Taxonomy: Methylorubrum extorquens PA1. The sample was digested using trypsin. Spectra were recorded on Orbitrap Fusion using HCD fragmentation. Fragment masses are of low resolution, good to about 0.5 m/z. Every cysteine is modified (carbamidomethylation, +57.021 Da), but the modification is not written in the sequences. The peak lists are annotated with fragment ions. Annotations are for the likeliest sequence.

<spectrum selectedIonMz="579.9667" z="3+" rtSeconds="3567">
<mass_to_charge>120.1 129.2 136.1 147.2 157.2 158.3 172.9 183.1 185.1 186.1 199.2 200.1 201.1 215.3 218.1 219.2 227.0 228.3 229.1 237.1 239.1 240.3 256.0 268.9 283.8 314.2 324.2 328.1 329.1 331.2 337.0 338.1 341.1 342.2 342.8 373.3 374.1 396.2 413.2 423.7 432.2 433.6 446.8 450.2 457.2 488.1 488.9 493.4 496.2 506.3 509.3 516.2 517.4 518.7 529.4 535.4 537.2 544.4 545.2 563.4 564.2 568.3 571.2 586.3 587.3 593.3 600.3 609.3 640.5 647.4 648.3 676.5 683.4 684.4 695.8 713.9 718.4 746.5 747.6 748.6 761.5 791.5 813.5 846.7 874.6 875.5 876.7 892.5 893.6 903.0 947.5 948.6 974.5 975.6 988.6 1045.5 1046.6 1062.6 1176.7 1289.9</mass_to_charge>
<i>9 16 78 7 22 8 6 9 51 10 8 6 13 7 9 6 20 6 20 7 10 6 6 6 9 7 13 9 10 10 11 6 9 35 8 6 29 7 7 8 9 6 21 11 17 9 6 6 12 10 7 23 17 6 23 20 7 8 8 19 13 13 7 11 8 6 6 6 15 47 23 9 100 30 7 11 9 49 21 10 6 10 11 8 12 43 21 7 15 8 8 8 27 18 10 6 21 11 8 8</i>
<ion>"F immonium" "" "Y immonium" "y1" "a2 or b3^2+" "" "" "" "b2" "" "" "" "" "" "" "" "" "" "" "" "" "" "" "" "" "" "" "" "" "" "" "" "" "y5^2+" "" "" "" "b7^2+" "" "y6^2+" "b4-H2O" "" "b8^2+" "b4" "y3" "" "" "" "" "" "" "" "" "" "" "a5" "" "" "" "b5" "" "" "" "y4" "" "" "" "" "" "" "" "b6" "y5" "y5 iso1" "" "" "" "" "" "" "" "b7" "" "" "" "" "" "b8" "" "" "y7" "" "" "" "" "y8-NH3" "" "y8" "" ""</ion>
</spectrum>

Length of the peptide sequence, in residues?
14 residues.

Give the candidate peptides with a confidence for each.
IAQHLIDTYPEFYK
Reliability: confident, 99%

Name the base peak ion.
m/z 683.4 is y5: the last 5 residues (PEFYK), charge 1+.